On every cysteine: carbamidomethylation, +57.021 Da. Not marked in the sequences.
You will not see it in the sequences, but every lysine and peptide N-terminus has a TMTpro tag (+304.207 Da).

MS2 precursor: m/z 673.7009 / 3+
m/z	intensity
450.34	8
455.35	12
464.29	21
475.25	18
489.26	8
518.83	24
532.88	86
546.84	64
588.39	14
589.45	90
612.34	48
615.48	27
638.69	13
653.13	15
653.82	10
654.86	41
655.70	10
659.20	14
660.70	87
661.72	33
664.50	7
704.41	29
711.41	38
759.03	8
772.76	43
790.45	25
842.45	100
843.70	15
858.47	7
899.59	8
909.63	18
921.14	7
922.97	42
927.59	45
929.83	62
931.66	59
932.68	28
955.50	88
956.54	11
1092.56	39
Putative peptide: ALVTTHHLMVHGNER (99%)
Chemical formula: C81[13C]7H144N26[15N]2O24S; Calculated mass: 2018.0805 Da; Mass error: +0.2 ppm; Share of listed intensity explained: 66%; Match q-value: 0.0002; Taxon: Mus musculus; Precursor neutral mass: 2018.081 Da; Order not fixed by the main ion series: A1-L2, G12-N13
Assignments:
842.45,y7
589.45,b8(2+)
955.50,y8
532.88,b7(2+)
546.84,y9(2+)
612.34,y5
927.59,b6
922.97,b14(2+)
654.86,b9(2+)
1092.56,y9
711.41,y6
704.41,b10(2+)
615.48,y10(2+)
790.45,b5
464.29,b6(2+)
475.25,y4
909.63,b6-H2O
588.39,b3
956.54,y8 isotope
489.26,b2
899.59,a6
858.47,b13(2+)

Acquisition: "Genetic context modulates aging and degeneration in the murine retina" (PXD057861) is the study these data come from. Biological source: Mus musculus. The proteins underwent trypsin digestion. Spectra were recorded on Orbitrap Eclipse using CID fragmentation. Expect fragment mass errors of up to 0.5 m/z.